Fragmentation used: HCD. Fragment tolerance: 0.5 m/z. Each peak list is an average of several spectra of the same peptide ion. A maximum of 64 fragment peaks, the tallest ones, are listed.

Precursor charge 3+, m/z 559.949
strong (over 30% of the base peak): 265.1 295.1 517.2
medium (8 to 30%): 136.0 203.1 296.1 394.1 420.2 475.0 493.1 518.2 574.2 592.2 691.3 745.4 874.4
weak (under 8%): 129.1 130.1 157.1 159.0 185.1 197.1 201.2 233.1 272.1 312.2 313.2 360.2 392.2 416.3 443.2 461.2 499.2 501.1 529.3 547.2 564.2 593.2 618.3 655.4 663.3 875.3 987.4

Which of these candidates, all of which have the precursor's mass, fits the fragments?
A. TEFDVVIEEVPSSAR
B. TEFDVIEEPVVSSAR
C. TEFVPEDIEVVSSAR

A fits best.

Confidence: 99%
Assignments:
420.2	y4
517.2	y5
745.4	y7
874.4	y8
987.4	y9
493.1	b4
592.2	b5
691.3	b6
157.1	y1-H2O
499.2	y5-H2O
360.2	b3-H2O
574.2	b5-H2O
203.1	a2
564.2	a5
663.3	a6
394.1	b7-H2O++ or b7-NH3++
518.2	y5 M+1
875.3	y8 M+1